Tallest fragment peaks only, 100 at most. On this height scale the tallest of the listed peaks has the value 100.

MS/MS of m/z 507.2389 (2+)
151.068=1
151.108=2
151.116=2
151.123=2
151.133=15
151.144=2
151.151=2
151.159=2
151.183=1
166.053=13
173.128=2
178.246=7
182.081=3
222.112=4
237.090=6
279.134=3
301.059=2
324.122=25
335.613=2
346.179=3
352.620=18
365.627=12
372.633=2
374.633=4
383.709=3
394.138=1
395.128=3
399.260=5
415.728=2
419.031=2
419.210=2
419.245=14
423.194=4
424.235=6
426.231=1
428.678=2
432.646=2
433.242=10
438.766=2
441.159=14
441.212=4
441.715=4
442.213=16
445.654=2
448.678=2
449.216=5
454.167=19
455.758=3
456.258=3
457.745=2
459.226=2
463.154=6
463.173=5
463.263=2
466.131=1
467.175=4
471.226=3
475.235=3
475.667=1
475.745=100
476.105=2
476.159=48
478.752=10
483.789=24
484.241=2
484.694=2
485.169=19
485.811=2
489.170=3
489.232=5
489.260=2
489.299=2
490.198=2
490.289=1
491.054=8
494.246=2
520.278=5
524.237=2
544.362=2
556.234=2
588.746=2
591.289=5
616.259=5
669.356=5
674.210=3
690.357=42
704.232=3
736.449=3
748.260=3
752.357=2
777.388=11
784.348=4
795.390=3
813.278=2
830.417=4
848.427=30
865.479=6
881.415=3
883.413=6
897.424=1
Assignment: ARDFTVSAM(+15.99), probability 0.99
Matched intensity: 21%
Cleavages seen: 5 of 8
Order taken from the database: A1-F4
Peak labels:
166.053: y1
237.090: y2
324.122: y3
423.194: y4
524.237: y5
591.289: b5
690.357: b6
777.388: b7
848.427: b8
830.417: b8-H2O

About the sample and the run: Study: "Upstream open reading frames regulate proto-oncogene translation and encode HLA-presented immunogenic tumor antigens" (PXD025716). The analysed material came from Homo sapiens. Immunopeptidome study searching for HLA class I ligands derived from upstream open reading frames (uORFs) in malignant and benign tissues to find tumor-associated antigens. This deposit holds only benign CD34-enriched hematopoietic progenitor cells from five donors, each measured in 3 to 5 technical replicate injections. Conditions of this sample: material: CD34-enriched hematopoietic progenitor cells from mobilized blood; clinical group: benign (no hematological malignancy); extract: HLA class I peptides (W6/32 immunoaffinity); method: nano-LC-MS/MS, Orbitrap Fusion Lumos, CID, positive. No protease step here; the peptides were measured undigested. Fragmentation type: CID.